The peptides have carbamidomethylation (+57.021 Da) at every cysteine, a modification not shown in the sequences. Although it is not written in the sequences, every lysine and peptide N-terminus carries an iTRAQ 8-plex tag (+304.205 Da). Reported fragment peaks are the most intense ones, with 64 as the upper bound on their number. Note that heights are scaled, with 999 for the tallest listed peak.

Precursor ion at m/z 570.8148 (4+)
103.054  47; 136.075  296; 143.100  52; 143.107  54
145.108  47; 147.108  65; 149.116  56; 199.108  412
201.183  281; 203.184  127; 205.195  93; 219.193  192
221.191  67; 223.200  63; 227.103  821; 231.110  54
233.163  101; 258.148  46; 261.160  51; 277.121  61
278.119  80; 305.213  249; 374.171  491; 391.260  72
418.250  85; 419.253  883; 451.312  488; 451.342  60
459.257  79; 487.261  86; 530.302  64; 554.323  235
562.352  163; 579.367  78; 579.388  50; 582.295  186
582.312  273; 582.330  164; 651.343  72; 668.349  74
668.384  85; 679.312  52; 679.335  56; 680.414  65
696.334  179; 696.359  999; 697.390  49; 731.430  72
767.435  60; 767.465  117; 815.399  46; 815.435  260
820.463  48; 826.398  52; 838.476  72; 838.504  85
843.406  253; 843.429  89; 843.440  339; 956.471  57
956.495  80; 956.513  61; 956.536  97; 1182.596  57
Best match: NYNFLPEFLASTQK [firm, 99%]
PTMs: only the fixed ones
Monoisotopic mass: 2279.2411 Da
Error: -4.8 ppm
Backbone bonds with an ion: 11 of 13
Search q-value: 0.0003
Source protein: Serpin domain-containing protein (SERPINB1, A0ABI7ZJH1)
Residues: 173-186
Precursor neutral mass: 2279.230 Da
Fragment assignments:
103.054  47 "?"; 136.075  296 "Imm-Y"; 143.100  52 "?"; 143.107  54 "?"
145.108  47 "?"; 147.108  65 "?"; 149.116  56 "?"; 199.108  412 "?"
201.183  281 "?"; 203.184  127 "?"; 205.195  93 "?"; 219.193  192 "?"
221.191  67 "?"; 223.200  63 "?"; 227.103  821 "?"; 231.110  54 "?"
233.163  101 "?"; 258.148  46 "?"; 261.160  51 "?"; 277.121  61 "?"
278.119  80 "?"; 305.213  249 "tag ion"; 374.171  491 "internal-PEF"; 391.260  72 "a1+"
418.250  85 "?"; 419.253  883 "b1+"; 451.312  488 "y1+"; 451.342  60 "?"
459.257  79 "?"; 487.261  86 "?"; 530.302  64 "?"; 554.323  235 "a2+"
562.352  163 "y2-NH3+"; 579.367  78 "y2+"; 579.388  50 "?"; 582.295  186 "?"
582.312  273 "b2+"; 582.330  164 "?"; 651.343  72 "?"; 668.349  74 "?"
668.384  85 "?"; 679.312  52 "?"; 679.335  56 "b3-NH3+"; 680.414  65 "y3+"
696.334  179 "?"; 696.359  999 "b3+"; 697.390  49 "?"; 731.430  72 "?"
767.435  60 "?"; 767.465  117 "y4+"; 815.399  46 "?"; 815.435  260 "a4+"
820.463  48 "y5-H2O+"; 826.398  52 "b4-NH3+"; 838.476  72 "?"; 838.504  85 "y5+"
843.406  253 "?"; 843.429  89 "b4+"; 843.440  339 "?"; 956.471  57 "?"
956.495  80 "?"; 956.513  61 "b5+"; 956.536  97 "?"; 1182.596  57 "b7+"

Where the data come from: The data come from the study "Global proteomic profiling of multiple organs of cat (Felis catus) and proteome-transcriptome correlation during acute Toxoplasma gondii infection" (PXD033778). The sample was obtained from Felis catus. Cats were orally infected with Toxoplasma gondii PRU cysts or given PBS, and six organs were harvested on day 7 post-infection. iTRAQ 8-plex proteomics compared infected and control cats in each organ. Sample conditions: time: 7 days post-infection. The peptides come from proteins digested with trypsin. Acquisition was done on TripleTOF 5600.